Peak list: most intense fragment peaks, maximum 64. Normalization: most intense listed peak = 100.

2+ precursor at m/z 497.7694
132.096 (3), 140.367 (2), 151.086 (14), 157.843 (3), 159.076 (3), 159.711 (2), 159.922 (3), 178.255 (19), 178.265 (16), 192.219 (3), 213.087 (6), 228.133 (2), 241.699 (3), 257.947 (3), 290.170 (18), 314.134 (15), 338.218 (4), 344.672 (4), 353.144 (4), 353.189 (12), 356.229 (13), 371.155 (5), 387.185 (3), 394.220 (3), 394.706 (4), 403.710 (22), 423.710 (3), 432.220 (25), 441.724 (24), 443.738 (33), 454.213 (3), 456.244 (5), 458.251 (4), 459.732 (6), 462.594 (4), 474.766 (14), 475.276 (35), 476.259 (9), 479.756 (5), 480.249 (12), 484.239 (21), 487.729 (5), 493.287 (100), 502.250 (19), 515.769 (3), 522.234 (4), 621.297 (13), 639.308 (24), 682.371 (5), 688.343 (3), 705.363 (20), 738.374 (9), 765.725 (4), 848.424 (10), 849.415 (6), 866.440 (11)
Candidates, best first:
- KQVHPDTGI (confidence 99%)
Calculated mass: 993.5243 Da
Intensity explained: 67%
Bonds covered: 7 of 8
Observed mass: 993.524 Da
Order not fixed by the main ion series: P5-D6
Interpreted peaks: 159.08 (int(TG)), 213.09 (int(PD)), 228.13 (int(QV)), 290.17 (y3), 314.13 (int(PDT)), 338.22 (b3-H2O), 344.67 (b6-NH3 2+), 353.19 (b6 2+), 356.23 (b3), 371.16 (int(PDTG)), 387.19 (y4-H2O), 394.71 (b7-H2O 2+), 403.71 (b7 2+), 423.71 (b8-NH3 2+), 432.22 (b8 2+), 475.28 (b4-H2O), 476.26 (b4-NH3), 484.24 (y5-H2O), 493.29 (b4), 502.25 (y5), 621.30 (y6-H2O), 639.31 (y6), 688.34 (b6-NH3), 705.36 (b6), 738.37 (y7), 848.42 (y8-H2O), 849.42 (y8-NH3), 866.44 (y8)

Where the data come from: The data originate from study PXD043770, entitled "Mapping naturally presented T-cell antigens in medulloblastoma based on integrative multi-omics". The sample comes from Homo sapiens. The sample: material: brain tumor tissue; clinical group: medulloblastoma; extract: HLA class I immunoprecipitation (W6/32). No protease was used to prepare these peptides. Instrument = Orbitrap Fusion Lumos; fragmentation = CID.